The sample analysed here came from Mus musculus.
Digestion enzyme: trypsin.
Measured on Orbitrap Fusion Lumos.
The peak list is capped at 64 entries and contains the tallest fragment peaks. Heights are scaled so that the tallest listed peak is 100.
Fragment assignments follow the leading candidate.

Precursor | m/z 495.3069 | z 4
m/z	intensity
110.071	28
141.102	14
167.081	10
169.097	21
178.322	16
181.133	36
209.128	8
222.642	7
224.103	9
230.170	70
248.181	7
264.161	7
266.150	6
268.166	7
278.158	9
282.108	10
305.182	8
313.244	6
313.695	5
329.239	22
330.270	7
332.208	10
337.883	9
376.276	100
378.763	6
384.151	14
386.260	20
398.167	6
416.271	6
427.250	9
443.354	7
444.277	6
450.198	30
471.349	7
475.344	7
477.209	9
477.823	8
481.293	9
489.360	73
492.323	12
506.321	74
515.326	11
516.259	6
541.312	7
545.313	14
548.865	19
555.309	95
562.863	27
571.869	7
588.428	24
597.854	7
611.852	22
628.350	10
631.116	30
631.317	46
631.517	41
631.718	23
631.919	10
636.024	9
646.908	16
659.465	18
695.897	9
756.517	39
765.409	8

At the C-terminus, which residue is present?
K (lysine).

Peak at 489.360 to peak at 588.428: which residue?
The gap is 99.068, which matches valine (V), residue mass 99.068.

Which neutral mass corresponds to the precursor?
By the relation M = (m/z − 1.00728) × 4, M is 1977.198 Da.

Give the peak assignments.
141.102 = internal PA-CO, 169.097 = internal PA, 230.170 = whole tag, 268.166 = internal PAV, 376.276 = y1, 378.763 = y5++, 427.250 = b3-H3PO4, 471.349 = y2-H2O, 489.360 = y2, 506.321 = b6-H3PO4++, 555.309 = b6++, 562.863 = b7-H3PO4++, 588.428 = y3, 611.852 = b7++, 646.908 = b9-H3PO4++, 659.465 = y4, 695.897 = b9++, 756.517 = y5

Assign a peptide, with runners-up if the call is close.
(tmt)-AGS(ph)QVK(tmt)IPAVIK(tmt)
Confidence: firm, 99%